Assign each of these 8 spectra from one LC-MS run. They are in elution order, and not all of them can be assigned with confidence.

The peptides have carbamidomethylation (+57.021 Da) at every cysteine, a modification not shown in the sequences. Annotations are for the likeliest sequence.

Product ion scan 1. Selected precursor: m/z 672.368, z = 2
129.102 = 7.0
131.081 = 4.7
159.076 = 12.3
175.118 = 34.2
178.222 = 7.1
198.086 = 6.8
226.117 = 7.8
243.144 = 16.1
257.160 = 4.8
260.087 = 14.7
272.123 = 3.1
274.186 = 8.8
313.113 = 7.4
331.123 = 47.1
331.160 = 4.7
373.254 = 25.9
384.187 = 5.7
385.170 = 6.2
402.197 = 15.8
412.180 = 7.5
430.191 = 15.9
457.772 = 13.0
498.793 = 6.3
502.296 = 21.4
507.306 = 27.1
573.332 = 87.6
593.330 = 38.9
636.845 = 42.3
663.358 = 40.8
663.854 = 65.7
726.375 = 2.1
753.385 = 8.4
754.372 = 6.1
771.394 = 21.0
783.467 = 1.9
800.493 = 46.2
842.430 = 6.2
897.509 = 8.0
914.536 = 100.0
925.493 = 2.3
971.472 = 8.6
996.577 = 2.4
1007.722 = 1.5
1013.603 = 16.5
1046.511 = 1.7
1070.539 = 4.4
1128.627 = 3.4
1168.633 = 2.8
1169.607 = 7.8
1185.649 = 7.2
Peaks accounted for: 175.118 = y1 +R | 274.186 = y2 +V | 373.254 = y3 +V | 502.296 = y4 +E | 573.332 = y5 +A | 800.493 = y7 +KV | 914.536 = y8 +N | 457.772 = y8++ | 1013.603 = y9 +V | 507.306 = y9++ | 1128.627 = y10 +D | 1185.649 = y11 +G | 593.330 = y11++ | 636.845 = y12++ +S | 159.076 = b2 +AS | 331.123 = b4 +GD | 430.191 = b5 +V | 771.394 = b8 +NKV | 842.430 = b9 +A | 971.472 = b10 +E | 1070.539 = b11 +V | 1169.607 = b12 +V | 257.160 = y2-NH3 | 783.467 = y7-NH3 | 897.509 = y8-NH3 | 996.577 = y9-NH3 | 498.793 = y9-NH3++ | 1168.633 = y11-NH3 | 198.086 = b3-H2O | 313.113 = b4-H2O | 412.180 = b5-H2O | 753.385 = b8-H2O | 754.372 = b8-NH3 | 131.081 = a2 | 402.197 = a5 | 663.358 = precursor-H2O++ | 663.854 = precursor-NH3++ | 243.144 = int(NK) | 260.087 = int(SGD) | 272.123 = int(GDV)
Possible identities:
#1 ASGDVNKVAEVVR, firm

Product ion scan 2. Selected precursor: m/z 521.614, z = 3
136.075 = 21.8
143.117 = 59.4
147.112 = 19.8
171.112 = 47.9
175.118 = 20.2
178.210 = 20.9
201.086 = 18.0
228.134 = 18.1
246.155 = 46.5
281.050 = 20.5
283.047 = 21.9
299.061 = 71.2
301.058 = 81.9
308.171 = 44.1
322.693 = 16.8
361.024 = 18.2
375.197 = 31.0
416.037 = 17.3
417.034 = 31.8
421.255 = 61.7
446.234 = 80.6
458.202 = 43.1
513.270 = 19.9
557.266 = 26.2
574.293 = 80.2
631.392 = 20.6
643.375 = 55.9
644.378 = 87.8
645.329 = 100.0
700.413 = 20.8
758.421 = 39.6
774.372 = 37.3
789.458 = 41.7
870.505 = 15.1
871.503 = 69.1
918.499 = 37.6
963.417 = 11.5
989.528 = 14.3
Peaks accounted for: 175.118 = y1 +R | 246.155 = y2 +A | 375.197 = y3 +E | 446.234 = y4 +A | 574.293 = y5 +Q | 645.329 = y6 +A | 774.372 = y7 +E | 171.112 = b2 +AV | 308.171 = b3 +H | 421.255 = b4 +L | 631.392 = b6 +PL | 789.458 = b8 +SA | 918.499 = b9 +E | 557.266 = y5-NH3 | 700.413 = b7-H2O | 143.117 = a2 | 201.086 = int(AE)
Possible identities:
#1 AVHLPLSAEAQAEAR, firm

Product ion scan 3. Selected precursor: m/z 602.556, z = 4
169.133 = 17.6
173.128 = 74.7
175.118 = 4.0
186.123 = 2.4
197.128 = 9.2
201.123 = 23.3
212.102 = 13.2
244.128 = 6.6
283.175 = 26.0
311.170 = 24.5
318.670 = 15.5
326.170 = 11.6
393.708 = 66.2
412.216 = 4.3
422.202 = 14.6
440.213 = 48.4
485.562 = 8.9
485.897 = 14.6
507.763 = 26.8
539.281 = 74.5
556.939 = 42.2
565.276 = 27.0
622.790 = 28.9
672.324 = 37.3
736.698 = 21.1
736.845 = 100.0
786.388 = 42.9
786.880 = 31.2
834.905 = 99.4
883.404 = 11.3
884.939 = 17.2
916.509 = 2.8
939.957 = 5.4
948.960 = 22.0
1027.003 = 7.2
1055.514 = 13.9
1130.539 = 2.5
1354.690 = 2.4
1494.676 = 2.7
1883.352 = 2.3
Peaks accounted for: 175.118 = y1 +R | 393.708 = y6++ | 507.763 = y8++ +ID | 565.276 = y9++ +D | 622.790 = y10++ +D | 672.324 = y11++ +V | 736.845 = y12++ +E | 834.905 = y14++ +PV | 556.939 = y14+++ | 948.960 = y16++ +EV | 1027.003 = y18++ +GV | 1055.514 = y19++ +G | 201.123 = b2 +TV | 412.216 = b5 +PGG | 939.957 = y16-H2O++ | 173.128 = a2 | 169.133 = int(VP-CO) | 197.128 = int(VP) | 212.102 = int(PGG) | 311.170 = int(VPGG) | 326.170 = int(EVP) | 440.213 = int(PGGVE) | 539.281 = int(PGGVEV)
Possible identities:
#1 TVPGGVEVPVEVDDIDHFGNRR, firm

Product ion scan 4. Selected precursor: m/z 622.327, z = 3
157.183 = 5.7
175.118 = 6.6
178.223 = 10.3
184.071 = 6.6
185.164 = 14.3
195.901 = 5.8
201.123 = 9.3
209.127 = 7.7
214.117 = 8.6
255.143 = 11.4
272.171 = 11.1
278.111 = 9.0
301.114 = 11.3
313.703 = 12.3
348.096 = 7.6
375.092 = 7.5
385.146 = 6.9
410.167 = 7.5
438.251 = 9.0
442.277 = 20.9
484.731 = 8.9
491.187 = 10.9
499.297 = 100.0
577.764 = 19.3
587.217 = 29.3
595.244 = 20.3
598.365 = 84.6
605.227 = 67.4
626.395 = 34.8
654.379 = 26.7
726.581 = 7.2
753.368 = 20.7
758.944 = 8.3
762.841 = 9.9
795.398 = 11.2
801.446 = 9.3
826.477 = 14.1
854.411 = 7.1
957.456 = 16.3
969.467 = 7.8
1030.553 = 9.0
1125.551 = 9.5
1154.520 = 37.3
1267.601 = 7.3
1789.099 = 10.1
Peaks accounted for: 175.118 = y1 +R | 272.171 = y2 +P | 442.277 = y4 +GL | 499.297 = y5 +G | 598.365 = y6 +V | 826.477 = y8 +DI | 753.368 = b7 | 854.411 = b8 +T | 484.731 = b10++ +GG | 1154.520 = b12 +AD | 577.764 = b12++ | 1267.601 = b13 +I | 255.143 = y2-NH3 | 201.123 = int(VT) | 214.117 = int(GGV) | 301.114 = int(GGAD)
Possible identities:
#1 (+26.02)-TFHQGGVTGGADIVGGLPR, tentative

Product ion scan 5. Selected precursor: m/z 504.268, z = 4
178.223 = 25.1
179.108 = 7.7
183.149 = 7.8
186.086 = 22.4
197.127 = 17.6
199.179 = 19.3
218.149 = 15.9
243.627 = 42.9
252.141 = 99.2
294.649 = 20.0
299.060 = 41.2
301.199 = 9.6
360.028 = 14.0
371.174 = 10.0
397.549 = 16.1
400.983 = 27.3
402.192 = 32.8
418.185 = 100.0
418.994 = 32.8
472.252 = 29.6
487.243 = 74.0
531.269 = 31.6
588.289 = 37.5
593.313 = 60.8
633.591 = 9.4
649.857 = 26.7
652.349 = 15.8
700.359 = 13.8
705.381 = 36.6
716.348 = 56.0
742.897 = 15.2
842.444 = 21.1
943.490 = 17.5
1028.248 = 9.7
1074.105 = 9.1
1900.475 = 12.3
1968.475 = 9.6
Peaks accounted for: 218.149 = y2 +AK | 842.444 = y7 | 943.490 = y8 +T | 472.252 = y8++ | 593.313 = y10++ +LE | 649.857 = y11++ +I | 418.185 = b3 +RM(+15.99)N | 531.269 = b4 +I | 588.289 = b5 +G | 294.649 = b5++ | 716.348 = b6 +Q | 652.349 = b6-CH4SO | 186.086 = int(GQ)
Possible identities:
#1 RM(+15.99)NIGQILETHLGW(+31.99)VAK, good

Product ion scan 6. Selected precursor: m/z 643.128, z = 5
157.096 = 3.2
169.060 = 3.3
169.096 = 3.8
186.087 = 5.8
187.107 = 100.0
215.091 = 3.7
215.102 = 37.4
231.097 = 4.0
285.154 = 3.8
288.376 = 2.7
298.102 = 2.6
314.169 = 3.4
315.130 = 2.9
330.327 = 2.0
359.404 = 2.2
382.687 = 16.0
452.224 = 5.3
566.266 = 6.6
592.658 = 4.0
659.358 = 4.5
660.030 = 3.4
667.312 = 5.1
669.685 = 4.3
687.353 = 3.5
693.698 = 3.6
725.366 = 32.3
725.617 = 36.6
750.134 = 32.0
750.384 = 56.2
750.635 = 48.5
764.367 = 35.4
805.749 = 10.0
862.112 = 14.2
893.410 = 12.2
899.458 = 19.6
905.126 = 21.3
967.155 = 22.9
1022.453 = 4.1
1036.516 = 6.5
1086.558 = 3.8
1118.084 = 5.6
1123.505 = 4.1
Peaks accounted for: 452.224 = y3 +W(+3.99)SR | 566.266 = y4 +N | 667.312 = y5 +T | 764.367 = y6 +P | 382.687 = y6++ | 893.410 = y7 +E | 1022.453 = y8 +E | 1123.505 = y9 +T | 1036.516 = y17++ | 862.112 = y22+++ | 905.126 = y23+++ +E | 215.102 = b2 +DV | 314.169 = b3 +V | 187.107 = a2 | 157.096 = int(VG) | 169.096 = int(AP) | 186.087 = int(GQ) | 231.097 = int(TE) | 285.154 = int(VGQ) | 315.130 = int(GQE)
Possible identities:
#1 DVVGQEGLDKVFQVLRAPHTEEPTNW(+3.99)SR, tentative

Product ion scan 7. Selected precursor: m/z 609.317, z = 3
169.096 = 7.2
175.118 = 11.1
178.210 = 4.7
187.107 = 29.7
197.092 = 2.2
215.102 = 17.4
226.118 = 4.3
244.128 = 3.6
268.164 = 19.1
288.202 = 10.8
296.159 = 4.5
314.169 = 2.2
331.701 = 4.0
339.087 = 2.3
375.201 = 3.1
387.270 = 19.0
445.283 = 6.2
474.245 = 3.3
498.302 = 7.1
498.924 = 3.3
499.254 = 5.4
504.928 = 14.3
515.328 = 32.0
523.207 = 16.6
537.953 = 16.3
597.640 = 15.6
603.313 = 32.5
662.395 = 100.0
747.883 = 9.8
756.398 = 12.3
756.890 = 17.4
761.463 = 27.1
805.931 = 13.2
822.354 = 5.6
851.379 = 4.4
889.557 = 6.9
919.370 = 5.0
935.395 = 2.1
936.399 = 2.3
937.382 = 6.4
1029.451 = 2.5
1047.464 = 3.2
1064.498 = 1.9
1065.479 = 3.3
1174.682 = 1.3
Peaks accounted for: 175.118 = y1 +R | 288.202 = y2 +L | 387.270 = y3 +V | 515.328 = y4 +Q | 662.395 = y5 +F | 331.701 = y5++ | 761.463 = y6 +V | 889.557 = y7 +K | 445.283 = y7++ | 1174.682 = y10 +GLD | 756.890 = y13++ +GQE(+23.96) | 504.928 = y13+++ | 537.953 = y14+++ +V | 215.102 = b2 +DV | 314.169 = b3 +V | 499.254 = b5 +GQ | 822.354 = b8 +E(+23.96)GL | 937.382 = b9 +D | 1065.479 = b10 +K | 498.302 = y4-NH3 | 747.883 = y13-H2O++ | 197.092 = b2-H2O | 296.159 = b3-H2O | 919.370 = b9-H2O | 1047.464 = b10-H2O | 187.107 = a2 | 603.313 = precursor-H2O+++ | 244.128 = int(DK) | 339.087 = int(GQE(+23.96)) | 375.201 = int(VFQ)
Possible identities:
#1 DVVGQEGLDKVFQVLR + an aluminium ion in place of three protons (+23.958 Da) (site open), good

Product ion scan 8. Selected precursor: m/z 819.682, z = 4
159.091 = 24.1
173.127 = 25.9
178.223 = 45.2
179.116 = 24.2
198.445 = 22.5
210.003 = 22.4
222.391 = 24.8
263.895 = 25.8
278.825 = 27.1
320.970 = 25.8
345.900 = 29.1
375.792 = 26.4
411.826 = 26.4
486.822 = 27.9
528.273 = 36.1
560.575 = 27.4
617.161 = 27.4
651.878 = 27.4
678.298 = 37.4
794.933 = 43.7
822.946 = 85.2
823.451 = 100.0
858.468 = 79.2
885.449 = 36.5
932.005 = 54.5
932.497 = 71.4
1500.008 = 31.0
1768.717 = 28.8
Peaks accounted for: 822.946 = y17++ | 858.468 = y18++ +A | 932.005 = y19++ +F | 885.449 = b9 | 528.273 = b11++ +GL | 823.451 = y17++ M+1
Possible identities:
#1 RAASEAGIEGLDELFAGPTAIAFVKGEAVDAAK with an M+1 precursor, tentative

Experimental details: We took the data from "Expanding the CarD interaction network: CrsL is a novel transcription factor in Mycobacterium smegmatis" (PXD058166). The analysed material came from Mycolicibacterium smegmatis. FLAG pull-downs were used to find interaction partners of the essential transcription factor CarD and of ApeB in Mycobacterium smegmatis. Eluates from CarD-FLAG, ApeB-FLAG and untagged wild-type strains were analysed at exponential and stationary growth phase, one run each. Sample conditions: material: cells; genotype: CarD-FLAG; treatment: anhydrotetracycline induction; dose: 1 ng/mL anhydrotetracycline; time: exponential phase (6 h); medium: Middlebrook 7H9 with 0.2% glycerol and 0.05% Tween 80; extract: anti-FLAG immunoprecipitation eluate. Proteolytic enzyme: trypsin. Mass spectrometer: Orbitrap Fusion Lumos. Fragmentation method: HCD.